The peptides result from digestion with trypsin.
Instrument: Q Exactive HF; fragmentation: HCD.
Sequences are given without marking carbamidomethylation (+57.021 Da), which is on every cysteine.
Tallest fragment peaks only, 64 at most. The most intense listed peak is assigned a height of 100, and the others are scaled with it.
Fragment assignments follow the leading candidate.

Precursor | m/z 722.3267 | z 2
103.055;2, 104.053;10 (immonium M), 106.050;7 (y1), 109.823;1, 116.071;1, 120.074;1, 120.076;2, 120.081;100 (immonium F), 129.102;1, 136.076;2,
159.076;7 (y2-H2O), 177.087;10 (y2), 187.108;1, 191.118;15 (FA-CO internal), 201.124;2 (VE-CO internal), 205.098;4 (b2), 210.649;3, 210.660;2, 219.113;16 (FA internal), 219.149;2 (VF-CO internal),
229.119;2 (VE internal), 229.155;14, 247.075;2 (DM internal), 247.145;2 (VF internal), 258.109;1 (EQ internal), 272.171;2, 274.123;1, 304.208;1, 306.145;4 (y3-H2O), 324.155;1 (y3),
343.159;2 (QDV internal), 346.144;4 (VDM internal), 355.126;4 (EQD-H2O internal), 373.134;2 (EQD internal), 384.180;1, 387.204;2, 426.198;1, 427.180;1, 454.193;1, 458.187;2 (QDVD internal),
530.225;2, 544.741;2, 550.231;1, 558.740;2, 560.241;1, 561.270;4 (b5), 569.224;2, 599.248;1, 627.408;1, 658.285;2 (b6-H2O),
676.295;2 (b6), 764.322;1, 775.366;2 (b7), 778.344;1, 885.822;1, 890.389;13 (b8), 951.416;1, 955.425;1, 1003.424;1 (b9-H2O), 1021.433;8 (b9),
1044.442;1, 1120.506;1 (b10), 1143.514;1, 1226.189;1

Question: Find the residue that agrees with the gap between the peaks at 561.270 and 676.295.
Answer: Peak-to-peak difference 115.025; matches aspartate (D), residue mass 115.027.

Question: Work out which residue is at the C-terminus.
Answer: S, serine.

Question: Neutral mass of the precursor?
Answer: 1442.639 Da = 2 × (m/z − 1.00728).

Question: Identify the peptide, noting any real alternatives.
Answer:
  FGVEQDVDMVFAS [very strong]

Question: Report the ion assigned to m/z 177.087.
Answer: m/z 177.087: y2, the last 2 residues (AS), charge 1+.

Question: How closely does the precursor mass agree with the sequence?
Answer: Calculation gives m/z 722.3267, hence an error of 0.0 ppm.

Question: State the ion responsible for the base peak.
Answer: m/z 120.081, ion immonium F, the immonium ion of phenylalanine.

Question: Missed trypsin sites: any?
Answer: Missed cleavages: none.